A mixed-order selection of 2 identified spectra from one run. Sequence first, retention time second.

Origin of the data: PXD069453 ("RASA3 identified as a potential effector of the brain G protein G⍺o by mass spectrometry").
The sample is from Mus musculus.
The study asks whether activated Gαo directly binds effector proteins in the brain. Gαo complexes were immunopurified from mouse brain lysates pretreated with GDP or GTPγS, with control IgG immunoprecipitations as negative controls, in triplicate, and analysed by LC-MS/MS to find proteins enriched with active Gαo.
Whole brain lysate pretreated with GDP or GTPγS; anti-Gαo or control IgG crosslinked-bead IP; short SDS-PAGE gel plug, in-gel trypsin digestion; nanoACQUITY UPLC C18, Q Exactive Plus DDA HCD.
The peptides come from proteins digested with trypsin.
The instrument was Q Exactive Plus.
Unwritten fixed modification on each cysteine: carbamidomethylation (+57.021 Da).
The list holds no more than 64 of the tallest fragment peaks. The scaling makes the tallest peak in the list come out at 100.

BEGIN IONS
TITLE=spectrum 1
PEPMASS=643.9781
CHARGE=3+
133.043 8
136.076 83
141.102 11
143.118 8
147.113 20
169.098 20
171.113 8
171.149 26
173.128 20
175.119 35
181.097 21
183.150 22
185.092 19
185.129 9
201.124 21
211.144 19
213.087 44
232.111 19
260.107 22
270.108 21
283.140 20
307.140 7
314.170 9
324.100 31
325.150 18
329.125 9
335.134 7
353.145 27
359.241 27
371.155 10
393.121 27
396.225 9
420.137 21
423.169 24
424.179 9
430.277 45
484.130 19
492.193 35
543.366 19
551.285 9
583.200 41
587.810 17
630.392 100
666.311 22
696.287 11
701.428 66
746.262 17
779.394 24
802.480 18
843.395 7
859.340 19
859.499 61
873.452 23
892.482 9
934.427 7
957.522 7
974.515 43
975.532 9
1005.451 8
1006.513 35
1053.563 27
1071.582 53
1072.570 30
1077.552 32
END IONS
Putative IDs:
- YCCVYLPDGTASLALAR, probability 99%
Annotation: imm. C(cam) = 133.04, imm. Y = 136.08, SL-28 internal = 173.13, y1 = 175.12, LP-28 internal = 183.15, PD-28 internal = 185.09, LA internal = 185.13, SL internal = 201.12, LP internal = 211.14, PD internal = 213.09, CV-28 internal = 232.11, CV internal = 260.11, PDG internal = 270.11, b2 = 324.10, y3 = 359.24, PDGT internal = 371.16, CCV internal = 420.14, CVY internal = 423.17, y4 = 430.28, b3 = 484.13, y5 = 543.37, b4 = 583.20, y6 = 630.39, y7 = 701.43, b5 = 746.26, y8 = 802.48, b6 = 859.34, y9 = 859.50, y10 = 974.52, y11-18 = 1053.56, y11 = 1071.58
Recorded at 128.5 min

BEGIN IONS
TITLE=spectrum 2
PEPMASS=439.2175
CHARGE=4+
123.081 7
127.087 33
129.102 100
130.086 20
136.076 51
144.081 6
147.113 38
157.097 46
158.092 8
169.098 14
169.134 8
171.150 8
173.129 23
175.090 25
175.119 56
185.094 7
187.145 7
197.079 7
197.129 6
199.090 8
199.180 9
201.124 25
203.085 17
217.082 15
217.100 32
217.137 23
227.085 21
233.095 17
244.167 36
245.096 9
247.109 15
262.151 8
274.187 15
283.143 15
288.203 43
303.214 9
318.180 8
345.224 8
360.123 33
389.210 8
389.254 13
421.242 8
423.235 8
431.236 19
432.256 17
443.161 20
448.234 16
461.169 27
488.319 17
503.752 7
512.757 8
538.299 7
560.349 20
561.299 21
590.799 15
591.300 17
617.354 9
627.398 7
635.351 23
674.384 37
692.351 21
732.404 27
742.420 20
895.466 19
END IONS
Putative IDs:
- [+26.0157]-AM[+15.9949]DTLGVEYGDKERK, probability 90%
Annotation: y1-18 = 129.10, y1-17 = 130.09, imm. Y = 136.08, y1 = 147.11, a2 = 217.10, b2-18 = 227.09, b2 = 245.10, y2 = 303.21, b3 = 360.12, y3 = 432.26, b4-18 = 443.16, y7^2 = 448.23, b4 = 461.17, y8-18^2 = 503.75, y8^2 = 512.76, y4 = 560.35, y10^2 = 590.80, y10^2 M+1 = 591.30, y6 = 732.40, y7 = 895.47
Recorded at 70.2 min